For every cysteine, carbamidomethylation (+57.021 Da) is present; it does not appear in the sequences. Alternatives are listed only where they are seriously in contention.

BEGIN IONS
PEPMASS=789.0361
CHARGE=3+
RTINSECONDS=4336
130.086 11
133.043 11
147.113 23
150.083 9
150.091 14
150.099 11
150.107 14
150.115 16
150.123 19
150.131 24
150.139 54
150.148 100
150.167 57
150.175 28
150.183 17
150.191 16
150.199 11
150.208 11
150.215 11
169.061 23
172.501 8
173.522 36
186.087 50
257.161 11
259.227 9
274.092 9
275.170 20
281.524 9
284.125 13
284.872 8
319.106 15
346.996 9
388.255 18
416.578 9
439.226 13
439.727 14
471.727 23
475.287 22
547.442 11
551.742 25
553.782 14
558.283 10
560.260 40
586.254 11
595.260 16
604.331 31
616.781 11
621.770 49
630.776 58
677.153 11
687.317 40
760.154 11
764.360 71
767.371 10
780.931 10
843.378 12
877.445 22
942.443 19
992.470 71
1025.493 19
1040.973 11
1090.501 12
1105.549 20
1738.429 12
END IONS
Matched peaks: 130.086 [y1-NH3], 133.043 [imm(C(cam))], 147.113 [y1], 169.061 [b2-NH3], 186.087 [b2], 257.161 [y2-H2O], 275.170 [y2], 284.125 [internal PGE], 319.106 [internal CSA], 388.255 [y3], 439.226 [y7 2+], 439.727 [y7 2+ iso1], 471.727 [b9 2+], 475.287 [y4], 551.742 [b10 2+], 560.260 [b5], 586.254 [b11-H2O 2+], 595.260 [b11 2+], 604.331 [y5], 621.770 [b12-H2O 2+], 630.776 [b12 2+], 687.317 [b13 2+], 764.360 [y6], 843.378 [b8], 877.445 [y7], 942.443 [b9], 992.470 [y8], 1090.501 [y19 2+], 1105.549 [y9]
Top hit: GQMSRPGEVCSALDLCESLQK
Posterior probability: 99%
PTMs: only the fixed ones | Molecular formula: C95H161N29O35S3 | Error: -0.3 ppm | Explained intensity: 54% | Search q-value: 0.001 | Source protein: Prosaposin (PSAP, F6YQM5) | Residues: 123-143

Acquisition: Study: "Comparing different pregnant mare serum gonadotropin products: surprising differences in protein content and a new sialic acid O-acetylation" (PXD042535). The sample comes from Equus caballus. Experimental condition: material: pregnant mare serum gonadotropin product; product: company C. enzyme=trypsin. The instrument in this experiment was Q Exactive.